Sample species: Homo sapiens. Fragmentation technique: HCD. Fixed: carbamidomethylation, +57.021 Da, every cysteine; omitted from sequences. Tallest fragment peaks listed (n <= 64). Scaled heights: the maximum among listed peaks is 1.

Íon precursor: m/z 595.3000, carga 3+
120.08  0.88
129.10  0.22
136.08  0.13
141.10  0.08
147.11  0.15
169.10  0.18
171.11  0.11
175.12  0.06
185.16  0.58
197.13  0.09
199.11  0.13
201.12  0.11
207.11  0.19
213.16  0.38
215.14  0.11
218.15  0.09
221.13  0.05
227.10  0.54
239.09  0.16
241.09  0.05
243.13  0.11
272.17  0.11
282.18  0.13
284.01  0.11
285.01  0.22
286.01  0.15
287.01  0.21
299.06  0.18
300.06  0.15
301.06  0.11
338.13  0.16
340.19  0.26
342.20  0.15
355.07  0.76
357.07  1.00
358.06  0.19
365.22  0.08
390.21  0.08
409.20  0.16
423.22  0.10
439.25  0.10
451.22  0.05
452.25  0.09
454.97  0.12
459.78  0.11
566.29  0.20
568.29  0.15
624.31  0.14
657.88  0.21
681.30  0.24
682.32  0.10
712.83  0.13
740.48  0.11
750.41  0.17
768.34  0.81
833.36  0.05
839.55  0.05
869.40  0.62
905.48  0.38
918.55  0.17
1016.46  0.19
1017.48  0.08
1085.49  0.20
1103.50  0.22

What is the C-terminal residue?
K (lysine).

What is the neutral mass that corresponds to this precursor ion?
From (m/z − 1.00728) × 3 we get 1782.878 Da.

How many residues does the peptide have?
The peptide has 16 residues.

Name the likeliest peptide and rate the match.
VLEPEISFTSDNSFAK, fairly confident, 90%

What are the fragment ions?
120.08: imm F
768.34: y(7)
869.40: y(8)
185.16: a(2)
213.16: b(2)
340.19: internal-LEP
129.10: y(1)-H2O
1103.50: y(10)
1085.49: y(10)-H2O
566.29: y(5)
1016.46: y(9)
568.29: b(5)
147.11: y(1)
342.20: b(3)
712.83: y(13)-H2O^2+
201.12: y(2)-NH3
439.25: b(4)
452.25: y(4)
218.15: y(2)
365.22: y(3)